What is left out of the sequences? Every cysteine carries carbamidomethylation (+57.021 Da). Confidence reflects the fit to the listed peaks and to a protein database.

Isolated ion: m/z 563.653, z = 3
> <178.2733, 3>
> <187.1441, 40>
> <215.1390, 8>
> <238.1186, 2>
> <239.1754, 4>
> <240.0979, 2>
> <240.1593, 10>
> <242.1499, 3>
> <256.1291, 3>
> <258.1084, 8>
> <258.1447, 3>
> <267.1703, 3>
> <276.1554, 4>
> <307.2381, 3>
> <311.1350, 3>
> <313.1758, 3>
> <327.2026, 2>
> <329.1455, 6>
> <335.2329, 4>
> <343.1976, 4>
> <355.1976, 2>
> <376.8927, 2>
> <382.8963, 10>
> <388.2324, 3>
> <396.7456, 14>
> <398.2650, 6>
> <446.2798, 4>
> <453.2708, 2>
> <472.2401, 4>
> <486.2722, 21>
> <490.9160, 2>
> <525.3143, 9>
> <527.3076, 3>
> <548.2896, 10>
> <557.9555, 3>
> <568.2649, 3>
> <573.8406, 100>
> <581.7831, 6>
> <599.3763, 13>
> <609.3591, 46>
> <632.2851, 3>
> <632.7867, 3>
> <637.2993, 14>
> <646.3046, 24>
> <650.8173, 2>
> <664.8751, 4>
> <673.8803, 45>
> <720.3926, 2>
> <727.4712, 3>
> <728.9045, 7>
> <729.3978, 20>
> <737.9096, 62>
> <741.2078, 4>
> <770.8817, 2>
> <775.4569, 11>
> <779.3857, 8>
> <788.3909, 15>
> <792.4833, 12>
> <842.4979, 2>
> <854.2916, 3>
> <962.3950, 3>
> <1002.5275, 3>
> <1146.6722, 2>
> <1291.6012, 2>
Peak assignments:
- 792.48: y7
- 396.75: y7^2
- 446.28: y8^2
- 525.31: y10^2
- 1146.67: y11
- 573.84: y11^2
- 609.36: y12^2
- 673.88: y13^2
- 737.91: y14^2
- 215.14: b2
- 343.20: b3
- 472.24: b4
- 775.46: y7-17
- 388.23: y7-17^2
- 664.88: y13-18^2
- 728.90: y14-18^2
- 729.40: y14-17^2
- 187.14: a2
- 238.12: internal PGT-18
- 240.10: internal QE-18
- 242.15: internal LQ
- 256.13: internal PGT
- 258.11: internal QE
- 258.14: internal GTV
- 311.14: internal QEA-18
- 329.15: internal QEA
- 355.20: internal PGTV
Proposed peptides:
1. TLQEAPGTVPPGRLPR - 90%
Molecular formula: C74H125N23O22; Share of listed intensity explained: 67%; Protein: DNA replication licensing factor MCM2 (MCM2, P29469); Organism: Saccharomyces cerevisiae; Order not shown by the fragments: T1-L2, G7-T8, P10-R16

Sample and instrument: The specimen is from Saccharomyces cerevisiae. Recorded for this sample: run type: fraction series; material: purified MCM2-7 double hexamer-Sld3/Sld7 protein complex; treatment: BS3 crosslinking; dose: 5 mM BS3; extract: tryptic peptides, size exclusion enriched crosslinked peptides; fraction: SEC fraction 9. Digestion of the proteins employed trypsin. Tandem mass spectra were obtained on Orbitrap Fusion Lumos.